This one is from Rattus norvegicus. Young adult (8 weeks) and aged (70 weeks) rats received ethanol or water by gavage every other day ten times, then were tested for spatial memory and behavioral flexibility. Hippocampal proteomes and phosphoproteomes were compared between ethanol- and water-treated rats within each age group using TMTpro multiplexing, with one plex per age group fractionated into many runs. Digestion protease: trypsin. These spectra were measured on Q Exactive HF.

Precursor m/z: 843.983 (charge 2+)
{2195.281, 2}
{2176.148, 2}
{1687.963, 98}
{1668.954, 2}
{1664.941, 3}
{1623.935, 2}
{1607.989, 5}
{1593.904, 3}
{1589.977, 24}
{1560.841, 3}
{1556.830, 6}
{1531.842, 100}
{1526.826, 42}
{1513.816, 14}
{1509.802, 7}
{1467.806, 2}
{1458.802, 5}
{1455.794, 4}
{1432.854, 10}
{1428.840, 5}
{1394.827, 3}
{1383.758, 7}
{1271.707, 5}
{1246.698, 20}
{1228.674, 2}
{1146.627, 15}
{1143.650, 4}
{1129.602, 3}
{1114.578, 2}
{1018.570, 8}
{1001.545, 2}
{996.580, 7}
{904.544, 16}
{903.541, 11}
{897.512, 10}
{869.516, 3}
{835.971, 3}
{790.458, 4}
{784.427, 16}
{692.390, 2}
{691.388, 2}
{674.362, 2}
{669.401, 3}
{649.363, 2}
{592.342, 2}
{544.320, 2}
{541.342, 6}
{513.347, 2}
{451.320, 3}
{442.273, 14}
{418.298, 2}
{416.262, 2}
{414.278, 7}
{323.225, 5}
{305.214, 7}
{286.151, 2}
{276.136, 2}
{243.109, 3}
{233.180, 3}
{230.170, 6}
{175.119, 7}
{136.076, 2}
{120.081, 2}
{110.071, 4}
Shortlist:
  [TMTpro]-HVQDIVFQLQR | near certain, 99%
Monoisotopic mass: 1685.9538 Da | Backbone bonds with an ion: 9 of 10 | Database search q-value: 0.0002 | Organism: Rattus norvegicus
Annotated peaks: y1 at 175.119, y3 at 416.262, y4 at 544.320, y5 at 691.388, y6 at 790.458, y7 at 903.541, y8 at 1018.570, y9 at 1146.627, b1 at 442.273, b2 at 541.342, b3 at 669.401, b4 at 784.427, b5 at 897.512, b6 at 996.580, b7 at 1143.650, b8 at 1271.707, y2-NH3 at 286.151, y5-NH3 at 674.362, y8-NH3 at 1001.545, y9-NH3 at 1129.602, y10-NH3 at 1228.674, a1 at 414.278, a2 at 513.347, a5 at 869.516, imm. H at 110.071, imm. F at 120.081, tag ion at 305.214